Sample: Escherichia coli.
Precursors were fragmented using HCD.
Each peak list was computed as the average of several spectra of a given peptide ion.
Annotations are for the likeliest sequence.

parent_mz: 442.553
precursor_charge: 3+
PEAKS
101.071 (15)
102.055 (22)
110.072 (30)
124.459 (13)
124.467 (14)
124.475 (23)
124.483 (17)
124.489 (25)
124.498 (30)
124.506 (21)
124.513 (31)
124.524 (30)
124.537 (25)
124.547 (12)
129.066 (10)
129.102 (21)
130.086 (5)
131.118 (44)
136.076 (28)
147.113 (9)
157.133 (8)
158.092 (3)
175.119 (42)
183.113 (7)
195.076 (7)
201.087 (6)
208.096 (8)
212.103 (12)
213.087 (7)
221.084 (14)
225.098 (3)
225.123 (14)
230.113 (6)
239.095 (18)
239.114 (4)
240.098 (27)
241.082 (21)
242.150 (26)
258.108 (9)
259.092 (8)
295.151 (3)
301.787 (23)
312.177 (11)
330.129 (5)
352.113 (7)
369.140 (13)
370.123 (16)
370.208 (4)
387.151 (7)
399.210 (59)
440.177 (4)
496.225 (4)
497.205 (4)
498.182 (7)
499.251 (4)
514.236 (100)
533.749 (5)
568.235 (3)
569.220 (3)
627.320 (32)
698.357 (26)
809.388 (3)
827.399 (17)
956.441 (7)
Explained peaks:
mz,ion
514.236,y4
399.210,y3
175.119,y1
627.320,y5
110.072,imm. H
242.150,b2
698.357,y6
102.055,imm. E
827.399,y7
101.071,imm. Q
225.123,b2-NH3
369.140,internal QEE-H2O
312.177,y2
956.441,y8
387.151,internal QEE
533.749,y9-H2O++
330.129,internal EEA
497.205,y4-NH3
499.251,b4
370.208,b3
496.225,y4-H2O
158.092,y1-NH3
295.151,y2-NH3
809.388,y7-H2O
Call: LQQEEAIDSHR (99%)
Modifications: none; Elemental formula: C54H88N18O21; Monoisotopic mass: 1324.6371 Da; From protein: Polyamine aminopropyltransferase (speE, P09158); Taxon: Escherichia coli